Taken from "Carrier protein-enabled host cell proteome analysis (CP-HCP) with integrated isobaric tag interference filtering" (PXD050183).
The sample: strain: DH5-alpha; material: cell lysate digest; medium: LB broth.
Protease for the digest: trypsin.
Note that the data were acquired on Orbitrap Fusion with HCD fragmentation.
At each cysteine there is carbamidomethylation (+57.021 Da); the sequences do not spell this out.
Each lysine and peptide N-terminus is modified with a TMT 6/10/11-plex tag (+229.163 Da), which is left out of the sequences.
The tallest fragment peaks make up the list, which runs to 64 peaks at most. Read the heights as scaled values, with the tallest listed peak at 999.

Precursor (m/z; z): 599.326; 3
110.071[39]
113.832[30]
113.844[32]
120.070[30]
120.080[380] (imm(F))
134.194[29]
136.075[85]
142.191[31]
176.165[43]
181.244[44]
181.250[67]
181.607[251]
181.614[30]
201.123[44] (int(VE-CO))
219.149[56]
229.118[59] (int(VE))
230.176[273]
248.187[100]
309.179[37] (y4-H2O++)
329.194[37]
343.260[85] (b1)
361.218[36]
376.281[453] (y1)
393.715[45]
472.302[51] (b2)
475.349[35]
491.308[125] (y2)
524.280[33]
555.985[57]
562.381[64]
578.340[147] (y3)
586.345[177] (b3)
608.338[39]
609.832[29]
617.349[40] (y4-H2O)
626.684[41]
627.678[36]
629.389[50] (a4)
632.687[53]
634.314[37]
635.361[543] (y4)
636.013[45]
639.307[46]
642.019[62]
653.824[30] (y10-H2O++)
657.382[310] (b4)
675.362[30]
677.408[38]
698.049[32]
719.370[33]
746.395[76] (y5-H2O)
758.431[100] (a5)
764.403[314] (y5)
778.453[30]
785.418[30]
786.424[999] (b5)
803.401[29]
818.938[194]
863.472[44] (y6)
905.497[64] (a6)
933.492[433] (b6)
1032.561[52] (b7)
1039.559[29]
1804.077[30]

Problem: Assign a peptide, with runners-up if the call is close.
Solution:
* IENAEFVEGSDK, probability 99%

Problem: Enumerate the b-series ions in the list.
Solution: b1, b2, b3, b4, b5, b6 and b7.